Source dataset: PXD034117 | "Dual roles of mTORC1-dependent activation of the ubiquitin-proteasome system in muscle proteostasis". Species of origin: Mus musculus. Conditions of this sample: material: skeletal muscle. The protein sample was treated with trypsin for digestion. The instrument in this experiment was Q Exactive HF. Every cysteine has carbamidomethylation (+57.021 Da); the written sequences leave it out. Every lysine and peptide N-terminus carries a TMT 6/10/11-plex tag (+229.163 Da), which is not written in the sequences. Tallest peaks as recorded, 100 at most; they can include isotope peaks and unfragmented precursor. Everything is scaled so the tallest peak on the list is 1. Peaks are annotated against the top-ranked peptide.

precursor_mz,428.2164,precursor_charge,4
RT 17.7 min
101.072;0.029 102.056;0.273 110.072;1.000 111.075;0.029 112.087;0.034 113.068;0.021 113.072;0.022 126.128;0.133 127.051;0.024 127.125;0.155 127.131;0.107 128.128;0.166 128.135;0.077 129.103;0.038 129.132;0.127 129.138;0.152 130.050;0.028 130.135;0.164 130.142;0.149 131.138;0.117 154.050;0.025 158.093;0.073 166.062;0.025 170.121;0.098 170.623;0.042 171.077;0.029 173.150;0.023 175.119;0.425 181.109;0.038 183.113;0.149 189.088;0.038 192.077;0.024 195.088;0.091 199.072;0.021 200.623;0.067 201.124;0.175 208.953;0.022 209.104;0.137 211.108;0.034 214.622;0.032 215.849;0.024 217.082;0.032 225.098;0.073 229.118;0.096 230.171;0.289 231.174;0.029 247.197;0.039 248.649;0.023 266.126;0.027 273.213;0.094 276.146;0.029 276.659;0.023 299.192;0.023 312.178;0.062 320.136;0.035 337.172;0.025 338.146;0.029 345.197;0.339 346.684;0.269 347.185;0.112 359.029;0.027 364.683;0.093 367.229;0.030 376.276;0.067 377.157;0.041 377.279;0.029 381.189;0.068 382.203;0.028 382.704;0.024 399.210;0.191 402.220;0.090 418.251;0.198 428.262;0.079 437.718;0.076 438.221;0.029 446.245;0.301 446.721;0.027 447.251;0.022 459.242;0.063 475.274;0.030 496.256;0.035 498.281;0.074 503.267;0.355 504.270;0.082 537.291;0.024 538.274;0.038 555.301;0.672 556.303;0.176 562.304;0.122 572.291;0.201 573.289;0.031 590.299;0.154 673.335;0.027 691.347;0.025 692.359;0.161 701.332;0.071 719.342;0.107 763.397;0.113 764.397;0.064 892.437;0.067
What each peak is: {"175.119": "y1 +R", "312.178": "y2 +H", "399.210": "y3 +S", "498.281": "y4 +V", "555.301": "y5 +G", "692.359": "y6 +H", "346.684": "y6++", "763.397": "y7 +A", "382.203": "y7++", "892.437": "y8 +E", "446.721": "y8++", "496.256": "y9++ +V", "345.197": "b1 +D", "446.245": "b2 +T", "503.267": "b3 +G", "590.299": "b4 +S", "719.342": "b5 +E", "158.093": "y1-NH3", "537.291": "y5-H2O", "538.274": "y5-NH3", "437.718": "y8-H2O++", "572.291": "b4-H2O", "701.332": "b5-H2O", "418.251": "a2", "475.274": "a3", "562.304": "a4", "691.347": "a5", "181.109": "int. AH-CO", "189.088": "int. SE-CO", "195.088": "int. HG", "199.072": "int. SE-H2O", "201.124": "int. EV-CO", "209.104": "int. AH", "211.108": "int. EV-H2O", "217.082": "int. SE", "225.098": "int. SH", "229.118": "int. EV", "266.126": "int. AHG", "320.136": "int. EAH-H2O", "338.146": "int. EAH", "381.189": "int. HGVS", "102.056": "imm(E)", "110.072": "imm(H)", "112.087": "imm(R-NH3)", "230.171": "cleaved tag", "126.128": "tag reporter", "127.125": "tag reporter", "127.131": "tag reporter", "128.128": "tag reporter", "128.135": "tag reporter", "129.132": "tag reporter", "129.138": "tag reporter", "130.135": "tag reporter", "130.142": "tag reporter", "131.138": "tag reporter", "111.075": "imm(H) isotope", "231.174": "cleaved tag isotope", "347.185": "y6++ isotope", "382.704": "y7++ isotope", "438.221": "y8-H2O++ isotope", "447.251": "b2 isotope", "504.270": "b3 isotope", "556.303": "y5 isotope", "573.289": "b4-H2O isotope", "764.397": "y7 isotope"}
Call: DTGSEVEAHGVSHR, very high, 99%
Mods: only the fixed ones | Formula: C67[13C]4H113N22[15N]O26 | Calculated monoisotopic mass: 1708.8332 Da | Error: +1.9 ppm | Intensity explained: 85% | Backbone bonds with an ion: 13 of 13 | From protein: Synemin (Synm, Q70IV5) | Protein positions: 1468-1481 | Species: Mus musculus | Precursor neutral mass: 1708.836 Da